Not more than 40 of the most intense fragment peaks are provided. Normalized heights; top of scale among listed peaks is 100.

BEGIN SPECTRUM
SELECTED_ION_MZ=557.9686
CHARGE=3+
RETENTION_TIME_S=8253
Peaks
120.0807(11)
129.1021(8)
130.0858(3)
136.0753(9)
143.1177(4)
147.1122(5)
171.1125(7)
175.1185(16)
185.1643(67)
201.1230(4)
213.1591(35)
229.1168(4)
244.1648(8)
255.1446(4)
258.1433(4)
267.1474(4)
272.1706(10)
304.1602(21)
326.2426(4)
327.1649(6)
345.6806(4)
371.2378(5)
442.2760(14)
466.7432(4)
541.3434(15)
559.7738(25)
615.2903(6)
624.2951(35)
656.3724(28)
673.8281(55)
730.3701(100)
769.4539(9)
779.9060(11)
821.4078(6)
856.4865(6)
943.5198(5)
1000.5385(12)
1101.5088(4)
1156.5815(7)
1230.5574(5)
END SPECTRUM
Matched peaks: 175.1185: y1, 185.1643: a2, 201.1230: internal VE-28, 213.1591: b2, 229.1168: internal VE, 304.1602: y2, 326.2426: b3, 345.6806: y5^2, 466.7432: y7^2, 559.7738: y9^2, 615.2903: y10-18^2, 624.2951: y10^2, 673.8281: y11^2, 730.3701: y12^2, 779.9060: y13^2, 1101.5088: y9-17, 1230.5574: y10-17
Call: LVIVEGELERTEER
Confidence: almost certain, 99%
Mods: none
Chemical formula: C71H122N20O26
Monoisotopic mass: 1670.8839 Da
Mass error: +0.0 ppm
Measured neutral mass: 1670.884 Da
Residues the ladder does not order: G6-E7, L8-E9, R10-E12

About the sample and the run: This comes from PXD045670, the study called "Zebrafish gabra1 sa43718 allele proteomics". This one is from Danio rerio. Experimental condition: material: whole brain homogenate. The enzyme used for digestion was trypsin. Run on Q Exactive.